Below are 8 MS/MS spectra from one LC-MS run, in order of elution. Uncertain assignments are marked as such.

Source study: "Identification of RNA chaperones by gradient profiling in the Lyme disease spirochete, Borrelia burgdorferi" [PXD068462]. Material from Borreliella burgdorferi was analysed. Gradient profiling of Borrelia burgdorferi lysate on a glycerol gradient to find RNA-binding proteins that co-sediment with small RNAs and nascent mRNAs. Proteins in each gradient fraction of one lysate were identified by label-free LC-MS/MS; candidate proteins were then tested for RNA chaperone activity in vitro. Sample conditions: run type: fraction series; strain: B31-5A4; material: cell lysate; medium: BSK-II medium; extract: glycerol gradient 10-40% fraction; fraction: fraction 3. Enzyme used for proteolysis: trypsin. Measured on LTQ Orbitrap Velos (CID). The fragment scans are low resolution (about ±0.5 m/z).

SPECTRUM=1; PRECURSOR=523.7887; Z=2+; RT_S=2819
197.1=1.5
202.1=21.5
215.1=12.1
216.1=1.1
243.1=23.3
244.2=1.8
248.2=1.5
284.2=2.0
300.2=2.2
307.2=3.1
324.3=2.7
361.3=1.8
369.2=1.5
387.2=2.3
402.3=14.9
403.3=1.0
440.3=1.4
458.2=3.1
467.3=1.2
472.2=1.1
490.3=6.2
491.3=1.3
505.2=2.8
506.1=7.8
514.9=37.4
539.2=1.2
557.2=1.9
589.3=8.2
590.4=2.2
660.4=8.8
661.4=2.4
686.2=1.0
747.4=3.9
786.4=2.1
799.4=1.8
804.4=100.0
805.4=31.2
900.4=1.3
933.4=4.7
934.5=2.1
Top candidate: LEGSAVEITK (0.99)
Calculated mass: 1045.5655 Da
Protein: Outer surface protein A (ospA, P0CL66)
Precursor neutral mass: 1045.563 Da
Residues whose order the peaks leave open: T9-K10
Explained peaks:
* 215.1 = a2
* 243.1 = b2
* 248.2 = y2
* 300.2 = b3
* 361.3 = y3
* 387.2 = b4
* 458.2 = b5
* 490.3 = y4
* 491.3 = y4 13C
* 514.9 = precursor-H2O++
* 589.3 = y5
* 590.4 = y5 13C
* 660.4 = y6
* 661.4 = y6 13C
* 747.4 = y7
* 786.4 = y8-H2O
* 799.4 = b8
* 804.4 = y8
* 805.4 = y8 13C
* 933.4 = y9
* 934.5 = y9 13C

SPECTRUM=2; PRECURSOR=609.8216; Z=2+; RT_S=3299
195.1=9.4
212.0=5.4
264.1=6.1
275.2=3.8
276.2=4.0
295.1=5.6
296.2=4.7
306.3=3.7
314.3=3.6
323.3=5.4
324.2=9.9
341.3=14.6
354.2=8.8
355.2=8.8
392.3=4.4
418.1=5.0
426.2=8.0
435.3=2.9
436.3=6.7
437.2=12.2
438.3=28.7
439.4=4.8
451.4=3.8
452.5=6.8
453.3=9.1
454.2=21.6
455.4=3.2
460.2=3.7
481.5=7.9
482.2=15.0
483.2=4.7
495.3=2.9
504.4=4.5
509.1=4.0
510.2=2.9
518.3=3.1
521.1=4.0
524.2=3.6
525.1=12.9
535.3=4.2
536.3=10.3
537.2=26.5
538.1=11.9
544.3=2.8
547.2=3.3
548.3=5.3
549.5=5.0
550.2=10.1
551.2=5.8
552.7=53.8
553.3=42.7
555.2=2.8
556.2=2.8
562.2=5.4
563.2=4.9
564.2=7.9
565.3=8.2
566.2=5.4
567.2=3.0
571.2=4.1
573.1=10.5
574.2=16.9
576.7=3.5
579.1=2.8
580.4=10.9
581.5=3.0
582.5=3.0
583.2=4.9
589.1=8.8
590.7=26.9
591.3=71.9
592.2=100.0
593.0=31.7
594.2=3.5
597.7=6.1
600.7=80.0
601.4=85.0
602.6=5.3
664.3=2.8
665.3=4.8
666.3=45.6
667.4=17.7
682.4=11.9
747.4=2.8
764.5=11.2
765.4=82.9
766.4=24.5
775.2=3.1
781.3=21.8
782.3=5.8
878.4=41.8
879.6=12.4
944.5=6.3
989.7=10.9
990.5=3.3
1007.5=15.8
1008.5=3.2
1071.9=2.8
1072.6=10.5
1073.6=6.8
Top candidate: NPEIVEVYQK (0.99)
Calculated mass: 1217.6292 Da
Protein: Protein GrpE (grpE, P28609)
Precursor neutral mass: 1217.629 Da
Residues whose order the peaks leave open: none
Explained peaks:
* 195.1 = b2-NH3
* 212.0 = b2
* 275.2 = y2
* 324.2 = b3-NH3
* 341.3 = b3
* 426.2 = a4
* 437.2 = b4-NH3
* 438.3 = y3
* 439.4 = y3 13C
* 454.2 = b4
* 455.4 = b4 13C
* 535.3 = b5-H2O
* 536.3 = b5-NH3
* 537.2 = y4
* 538.1 = y4 13C
* 552.7 = y9++
* 553.3 = b5
* 600.7 = precursor-H2O++
* 664.3 = b6-H2O
* 665.3 = b6-NH3
* 666.3 = y5
* 667.4 = y5 13C
* 682.4 = b6
* 747.4 = y6-H2O
* 765.4 = y6
* 766.4 = y6 13C
* 781.3 = b7
* 782.3 = b7 13C
* 878.4 = y7
* 879.6 = y7 13C
* 944.5 = b8
* 1007.5 = y8
* 1008.5 = y8 13C
* 1072.6 = b9
* 1073.6 = b9 13C

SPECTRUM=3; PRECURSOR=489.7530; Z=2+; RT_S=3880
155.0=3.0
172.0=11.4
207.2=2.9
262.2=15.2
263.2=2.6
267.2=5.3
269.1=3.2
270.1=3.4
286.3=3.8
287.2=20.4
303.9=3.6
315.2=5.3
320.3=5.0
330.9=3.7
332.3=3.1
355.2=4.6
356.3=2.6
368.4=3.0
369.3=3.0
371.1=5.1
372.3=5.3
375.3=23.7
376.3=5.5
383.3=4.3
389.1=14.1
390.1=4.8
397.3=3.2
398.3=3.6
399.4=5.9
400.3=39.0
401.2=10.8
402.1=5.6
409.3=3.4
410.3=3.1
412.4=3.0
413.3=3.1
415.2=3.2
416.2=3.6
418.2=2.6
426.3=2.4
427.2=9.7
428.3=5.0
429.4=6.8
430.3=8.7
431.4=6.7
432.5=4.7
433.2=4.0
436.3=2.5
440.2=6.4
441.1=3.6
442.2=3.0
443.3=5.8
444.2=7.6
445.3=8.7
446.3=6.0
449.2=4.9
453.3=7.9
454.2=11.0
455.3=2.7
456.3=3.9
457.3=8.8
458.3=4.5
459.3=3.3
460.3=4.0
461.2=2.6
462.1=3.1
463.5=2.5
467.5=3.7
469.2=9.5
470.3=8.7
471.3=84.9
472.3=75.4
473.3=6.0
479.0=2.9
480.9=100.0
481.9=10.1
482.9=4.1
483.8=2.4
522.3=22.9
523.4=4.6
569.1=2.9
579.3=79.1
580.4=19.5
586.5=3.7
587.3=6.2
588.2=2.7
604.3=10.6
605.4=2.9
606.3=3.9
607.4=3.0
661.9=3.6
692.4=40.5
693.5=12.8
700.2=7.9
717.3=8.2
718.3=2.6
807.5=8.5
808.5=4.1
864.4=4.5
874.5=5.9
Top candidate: NGDLGFLSR (0.99)
Calculated mass: 977.4930 Da
Protein: Basic membrane protein (BB_0108, O51135)
Precursor neutral mass: 977.491 Da
Residues whose order the peaks leave open: N1-G2, S8-R9
Explained peaks:
* 155.0 = b2-NH3
* 172.0 = b2
* 262.2 = y2
* 269.1 = b3-H2O
* 270.1 = b3-NH3
* 287.2 = b3
* 375.3 = y3
* 376.3 = y3 13C
* 400.3 = b4
* 401.2 = b4 13C
* 440.2 = b5-NH3
* 457.3 = b5
* 480.9 = precursor-H2O++
* 522.3 = y4
* 523.4 = y4 13C
* 579.3 = y5
* 580.4 = y5 13C
* 587.3 = b6-NH3
* 588.2 = b6-NH3 13C
* 604.3 = b6
* 605.4 = b6 13C
* 692.4 = y6
* 693.5 = y6 13C
* 717.3 = b7
* 718.3 = b7 13C
* 807.5 = y7
* 808.5 = y7 13C

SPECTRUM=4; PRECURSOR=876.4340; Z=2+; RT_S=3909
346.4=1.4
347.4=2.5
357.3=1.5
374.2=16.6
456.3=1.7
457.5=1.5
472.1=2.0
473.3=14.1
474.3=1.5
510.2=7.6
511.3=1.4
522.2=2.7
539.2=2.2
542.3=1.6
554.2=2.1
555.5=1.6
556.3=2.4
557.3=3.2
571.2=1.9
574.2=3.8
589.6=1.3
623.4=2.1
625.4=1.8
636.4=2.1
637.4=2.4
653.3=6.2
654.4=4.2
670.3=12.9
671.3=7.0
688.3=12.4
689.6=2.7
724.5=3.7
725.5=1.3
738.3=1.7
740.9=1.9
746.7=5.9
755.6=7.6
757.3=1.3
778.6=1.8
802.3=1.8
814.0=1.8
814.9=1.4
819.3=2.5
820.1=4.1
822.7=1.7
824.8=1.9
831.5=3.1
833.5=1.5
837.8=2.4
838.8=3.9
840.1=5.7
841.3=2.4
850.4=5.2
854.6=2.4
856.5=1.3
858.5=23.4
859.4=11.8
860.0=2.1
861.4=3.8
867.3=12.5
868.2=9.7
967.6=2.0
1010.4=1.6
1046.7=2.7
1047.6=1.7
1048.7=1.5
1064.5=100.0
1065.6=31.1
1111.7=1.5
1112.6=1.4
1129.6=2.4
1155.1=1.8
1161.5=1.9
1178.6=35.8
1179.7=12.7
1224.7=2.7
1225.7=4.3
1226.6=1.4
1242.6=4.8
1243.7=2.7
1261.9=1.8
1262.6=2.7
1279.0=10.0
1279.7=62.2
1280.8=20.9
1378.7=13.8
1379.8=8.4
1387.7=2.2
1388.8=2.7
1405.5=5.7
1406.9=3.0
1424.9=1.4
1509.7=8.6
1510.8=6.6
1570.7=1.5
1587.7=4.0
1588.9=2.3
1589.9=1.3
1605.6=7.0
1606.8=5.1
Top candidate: NQMVTNPENTIYSIK (0.99)
Calculated mass: 1750.8560 Da
Protein: Chaperone protein DnaK (dnaK, P0C922)
Precursor neutral mass: 1750.853 Da
Residues whose order the peaks leave open: N1-Q2, E8-N9, S13-I14
Explained peaks:
* 347.4 = y3
* 374.2 = b3
* 473.3 = b4
* 474.3 = b4 13C
* 510.2 = y4
* 511.3 = y4 13C
* 556.3 = b5-H2O
* 557.3 = b5-NH3
* 574.2 = b5
* 623.4 = y5
* 670.3 = b6-H2O
* 688.3 = b6
* 724.5 = y6
* 725.5 = y6 13C
* 755.6 = y13++
* 867.3 = precursor-H2O++
* 967.6 = y8
* 1064.5 = y9
* 1065.6 = y9 13C
* 1129.6 = b10
* 1178.6 = y10
* 1179.7 = y10 13C
* 1224.7 = b11-H2O
* 1242.6 = b11
* 1243.7 = b11 13C
* 1262.6 = y11-NH3
* 1279.7 = y11
* 1280.8 = y11 13C
* 1378.7 = y12
* 1379.8 = y12 13C
* 1387.7 = b12-H2O
* 1388.8 = b12-NH3
* 1405.5 = b12
* 1509.7 = y13
* 1510.8 = y13 13C
* 1587.7 = b14-H2O
* 1605.6 = b14
* 1606.8 = b14 13C

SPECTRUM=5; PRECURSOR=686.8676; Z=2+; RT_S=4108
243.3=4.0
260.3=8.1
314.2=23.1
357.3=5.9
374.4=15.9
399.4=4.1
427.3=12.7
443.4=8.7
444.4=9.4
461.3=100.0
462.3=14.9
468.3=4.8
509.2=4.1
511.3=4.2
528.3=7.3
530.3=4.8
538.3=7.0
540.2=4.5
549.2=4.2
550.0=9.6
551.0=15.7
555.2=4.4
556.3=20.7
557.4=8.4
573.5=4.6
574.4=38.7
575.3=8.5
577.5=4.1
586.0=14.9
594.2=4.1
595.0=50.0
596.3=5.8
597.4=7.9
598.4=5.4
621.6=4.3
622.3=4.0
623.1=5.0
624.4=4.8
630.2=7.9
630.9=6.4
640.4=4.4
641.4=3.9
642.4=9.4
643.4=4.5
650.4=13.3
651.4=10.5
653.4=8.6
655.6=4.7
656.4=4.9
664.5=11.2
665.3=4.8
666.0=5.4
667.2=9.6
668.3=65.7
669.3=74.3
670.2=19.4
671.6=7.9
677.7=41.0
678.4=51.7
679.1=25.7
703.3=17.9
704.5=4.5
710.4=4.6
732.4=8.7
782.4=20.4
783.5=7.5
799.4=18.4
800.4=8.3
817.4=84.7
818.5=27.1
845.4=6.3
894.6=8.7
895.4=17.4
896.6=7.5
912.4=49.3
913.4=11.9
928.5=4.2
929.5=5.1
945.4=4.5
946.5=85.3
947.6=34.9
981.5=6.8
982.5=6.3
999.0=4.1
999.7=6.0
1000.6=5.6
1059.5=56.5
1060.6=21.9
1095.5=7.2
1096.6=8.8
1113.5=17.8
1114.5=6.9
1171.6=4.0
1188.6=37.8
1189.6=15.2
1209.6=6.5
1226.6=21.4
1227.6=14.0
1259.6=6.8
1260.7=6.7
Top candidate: IAELENEISNLK (0.99)
Calculated mass: 1371.7246 Da
Protein: Protein GrpE (grpE, P28609)
Precursor neutral mass: 1371.721 Da
Residues whose order the peaks leave open: S9-N10
Explained peaks:
* 260.3 = y2
* 314.2 = b3
* 427.3 = b4
* 461.3 = y4
* 462.3 = y4 13C
* 528.3 = a5
* 530.3 = y9++
* 538.3 = b5-H2O
* 556.3 = b5
* 557.4 = b5 13C
* 574.4 = y5
* 575.3 = y5 13C
* 595.0 = y10++
* 653.4 = b6-NH3
* 677.7 = precursor-H2O++
* 703.3 = y6
* 704.5 = y6 13C
* 782.4 = b7-NH3
* 783.5 = b7-NH3 13C
* 799.4 = b7 or y7-H2O
* 817.4 = y7
* 818.5 = y7 13C
* 895.4 = b8-NH3
* 896.6 = b8-NH3 13C
* 912.4 = b8
* 913.4 = b8 13C
* 928.5 = y8-H2O
* 946.5 = y8
* 947.6 = y8 13C
* 981.5 = b9-H2O
* 1059.5 = y9
* 1060.6 = y9 13C
* 1095.5 = b10-H2O
* 1113.5 = b10
* 1114.5 = b10 13C
* 1171.6 = y10-NH3
* 1188.6 = y10
* 1189.6 = y10 13C
* 1209.6 = b11-NH3
* 1226.6 = b11
* 1227.6 = b11 13C
* 1259.6 = y11
* 1260.7 = y11 13C

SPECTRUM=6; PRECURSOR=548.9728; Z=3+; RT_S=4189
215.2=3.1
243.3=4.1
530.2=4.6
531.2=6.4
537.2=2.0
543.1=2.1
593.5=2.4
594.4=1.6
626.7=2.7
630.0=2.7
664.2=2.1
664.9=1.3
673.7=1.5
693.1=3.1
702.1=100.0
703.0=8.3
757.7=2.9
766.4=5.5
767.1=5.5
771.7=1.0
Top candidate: LEGSAVEITKLDEIK (0.45) / LEGSAVEITKLDELK (0.45)
Precursor neutral mass: 1643.897 Da
Explained peaks under the best match:
* 215.2 = a2
* 543.1 = precursor-H2O+++
* 630.0 = y11++
* 702.1 = y13++
* 766.4 = y14++

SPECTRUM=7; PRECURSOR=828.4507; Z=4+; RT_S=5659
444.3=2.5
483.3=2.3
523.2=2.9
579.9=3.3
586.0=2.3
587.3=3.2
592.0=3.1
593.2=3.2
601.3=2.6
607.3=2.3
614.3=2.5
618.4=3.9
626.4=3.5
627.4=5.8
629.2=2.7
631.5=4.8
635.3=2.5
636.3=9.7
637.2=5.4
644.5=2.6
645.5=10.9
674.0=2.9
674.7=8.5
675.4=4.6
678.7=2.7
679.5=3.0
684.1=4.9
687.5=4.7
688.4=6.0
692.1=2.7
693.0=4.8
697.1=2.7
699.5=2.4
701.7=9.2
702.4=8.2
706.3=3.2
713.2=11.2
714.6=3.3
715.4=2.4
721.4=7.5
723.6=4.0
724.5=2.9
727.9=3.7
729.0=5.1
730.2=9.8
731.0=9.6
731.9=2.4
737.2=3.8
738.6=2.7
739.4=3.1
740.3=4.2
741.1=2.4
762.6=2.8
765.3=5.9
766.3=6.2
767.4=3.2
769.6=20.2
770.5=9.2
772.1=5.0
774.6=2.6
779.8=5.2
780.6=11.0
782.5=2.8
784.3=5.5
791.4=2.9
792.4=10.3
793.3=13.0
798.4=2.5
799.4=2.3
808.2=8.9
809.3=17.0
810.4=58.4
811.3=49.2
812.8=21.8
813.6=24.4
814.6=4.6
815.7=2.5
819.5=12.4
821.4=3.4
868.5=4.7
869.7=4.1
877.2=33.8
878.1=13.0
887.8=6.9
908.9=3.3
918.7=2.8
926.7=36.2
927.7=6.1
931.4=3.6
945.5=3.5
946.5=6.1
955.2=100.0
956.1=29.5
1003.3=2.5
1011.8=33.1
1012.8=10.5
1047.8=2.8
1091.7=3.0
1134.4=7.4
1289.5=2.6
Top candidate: VDTDKEQDISSAIGVQSLPTILFIPVDGKPK (0.90)
Calculated mass: 3309.7708 Da
Protein: Thioredoxin (trxA, O51088)
Precursor neutral mass: 3309.774 Da
Residues whose order the peaks leave open: V1-E6, Q7-D8, I9-A12, P19-K31
Explained peaks:
* 645.5 = b12++
* 688.4 = b6
* 701.7 = b13++
* 713.2 = y13++
* 769.6 = y14++
* 812.8 = y15++
* 877.2 = y16++
* 926.7 = y17++
* 931.4 = b8
* 955.2 = y18++
* 1011.8 = y19++

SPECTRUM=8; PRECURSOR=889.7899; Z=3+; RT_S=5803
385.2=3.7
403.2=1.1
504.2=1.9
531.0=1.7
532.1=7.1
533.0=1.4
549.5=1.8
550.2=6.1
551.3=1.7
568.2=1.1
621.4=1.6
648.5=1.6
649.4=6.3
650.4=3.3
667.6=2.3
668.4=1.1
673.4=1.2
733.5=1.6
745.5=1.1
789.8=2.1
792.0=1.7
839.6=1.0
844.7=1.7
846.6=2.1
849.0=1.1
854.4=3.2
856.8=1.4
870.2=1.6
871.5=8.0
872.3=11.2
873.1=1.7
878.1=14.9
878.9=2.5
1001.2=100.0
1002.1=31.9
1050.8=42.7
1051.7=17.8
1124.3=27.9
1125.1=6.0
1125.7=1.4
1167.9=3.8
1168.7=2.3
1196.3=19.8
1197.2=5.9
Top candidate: EFGSFVPILVLTTESEQSKVDEGR (0.90)
Calculated mass: 2666.3439 Da
Protein: Uncharacterized protein BB0570 (BB0570, Q0MYS3)
Precursor neutral mass: 2666.348 Da
Residues whose order the peaks leave open: E1-F2, P7-V10, L11-R24
Explained peaks:
* 550.2 = b5-H2O
* 551.3 = b5-H2O 13C
* 649.4 = b6-H2O
* 650.4 = b6-H2O 13C
* 789.8 = y14++
* 1001.2 = y18++
* 1050.8 = y19++
* 1124.3 = y20++
* 1167.9 = y21++
* 1196.3 = y22++